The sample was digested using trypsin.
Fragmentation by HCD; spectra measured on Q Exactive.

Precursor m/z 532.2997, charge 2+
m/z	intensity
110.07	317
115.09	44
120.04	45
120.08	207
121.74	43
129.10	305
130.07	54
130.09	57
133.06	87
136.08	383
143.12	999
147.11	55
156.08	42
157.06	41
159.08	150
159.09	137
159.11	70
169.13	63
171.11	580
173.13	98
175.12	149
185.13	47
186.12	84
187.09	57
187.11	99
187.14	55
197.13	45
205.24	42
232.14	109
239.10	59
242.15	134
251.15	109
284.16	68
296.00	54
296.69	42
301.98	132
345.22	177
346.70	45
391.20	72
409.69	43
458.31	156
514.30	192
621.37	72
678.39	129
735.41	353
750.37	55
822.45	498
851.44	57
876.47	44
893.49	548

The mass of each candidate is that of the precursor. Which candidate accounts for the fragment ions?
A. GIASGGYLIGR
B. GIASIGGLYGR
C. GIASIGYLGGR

A, peptide GIASGGYLIGR. Matched b and y ion counts: 11 for A, 7 for B and 7 for C.

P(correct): 0.99
Ions assigned: 136.08: Imm-Y; 143.12: a2; 159.08: int(AS); 171.11: b2; 175.12: y1; 232.14: y2; 242.15: b3; 345.22: y3; 391.20: int(GGYL); 458.31: y4; 621.37: y5; 678.39: y6; 735.41: y7; 822.45: y8; 893.49: y9